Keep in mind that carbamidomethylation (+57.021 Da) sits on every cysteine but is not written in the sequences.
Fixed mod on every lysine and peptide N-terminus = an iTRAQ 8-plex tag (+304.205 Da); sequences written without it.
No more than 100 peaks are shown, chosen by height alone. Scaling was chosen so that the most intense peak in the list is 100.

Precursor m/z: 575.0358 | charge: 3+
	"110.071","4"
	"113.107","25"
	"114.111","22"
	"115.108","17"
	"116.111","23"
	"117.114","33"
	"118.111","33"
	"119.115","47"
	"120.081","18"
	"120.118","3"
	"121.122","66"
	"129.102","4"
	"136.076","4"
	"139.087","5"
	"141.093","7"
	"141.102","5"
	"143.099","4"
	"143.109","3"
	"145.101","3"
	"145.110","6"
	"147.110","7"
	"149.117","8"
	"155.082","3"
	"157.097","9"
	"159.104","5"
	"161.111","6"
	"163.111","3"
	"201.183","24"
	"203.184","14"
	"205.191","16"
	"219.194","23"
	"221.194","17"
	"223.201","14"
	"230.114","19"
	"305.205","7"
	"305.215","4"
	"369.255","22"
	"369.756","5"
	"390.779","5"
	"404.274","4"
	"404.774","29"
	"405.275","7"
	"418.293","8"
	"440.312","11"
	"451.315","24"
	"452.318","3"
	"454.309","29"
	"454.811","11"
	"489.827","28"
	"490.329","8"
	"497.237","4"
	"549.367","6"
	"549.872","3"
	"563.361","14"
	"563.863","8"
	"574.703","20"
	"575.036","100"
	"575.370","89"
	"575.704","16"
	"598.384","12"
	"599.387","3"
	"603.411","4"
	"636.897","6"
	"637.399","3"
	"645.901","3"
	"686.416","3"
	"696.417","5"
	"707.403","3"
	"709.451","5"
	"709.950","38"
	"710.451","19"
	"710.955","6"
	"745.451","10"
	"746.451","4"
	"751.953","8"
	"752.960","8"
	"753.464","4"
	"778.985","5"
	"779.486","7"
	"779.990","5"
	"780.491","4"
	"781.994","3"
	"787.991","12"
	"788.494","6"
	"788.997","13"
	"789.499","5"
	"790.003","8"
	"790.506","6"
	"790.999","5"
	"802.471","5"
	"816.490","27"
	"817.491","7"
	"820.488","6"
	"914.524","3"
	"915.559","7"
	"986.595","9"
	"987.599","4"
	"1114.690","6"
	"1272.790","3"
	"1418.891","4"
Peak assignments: {"451.315": "y1 +K", "598.384": "y2 +F", "745.451": "y3 +F", "816.490": "y4 +A", "915.559": "y5 +V", "986.595": "y6 +A", "369.255": "b1^2+ +K", "404.774": "b2^2+ +A", "454.309": "b3^2+ +V", "489.827": "b4^2+ +A", "563.361": "b5^2+ +F", "1272.790": "b6 +F", "636.897": "b6^2+", "575.036": "precursor^3+", "305.215": "whole tag", "113.107": "reporter", "114.111": "reporter", "115.108": "reporter", "116.111": "reporter", "117.114": "reporter", "118.111": "reporter", "119.115": "reporter", "120.118": "reporter", "121.122": "reporter", "369.756": "b1^2+ isotope", "405.275": "b2^2+ isotope", "452.318": "y1 isotope", "454.811": "b3^2+ isotope", "490.329": "b4^2+ isotope", "563.863": "b5^2+ isotope", "575.370": "precursor^3+ isotope", "575.704": "precursor^3+ 2nd isotope", "599.387": "y2 isotope", "637.399": "b6^2+ isotope", "746.451": "y3 isotope", "817.491": "y4 isotope", "987.599": "y6 isotope"}
Ranking:
* KAVAFFK (99%)
Modified residues: only the fixed ones | Precursor error: -6.1 ppm | Intensity explained: 60% | Observed mass: 1722.086 Da | Order not fixed by the main ion series: none

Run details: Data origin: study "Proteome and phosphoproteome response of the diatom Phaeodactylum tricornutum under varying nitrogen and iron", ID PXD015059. The origin of the sample is Phaeodactylum tricornutum. The sample: material: cells; fraction: fraction 3. The mass spectrometer was LTQ Orbitrap Velos.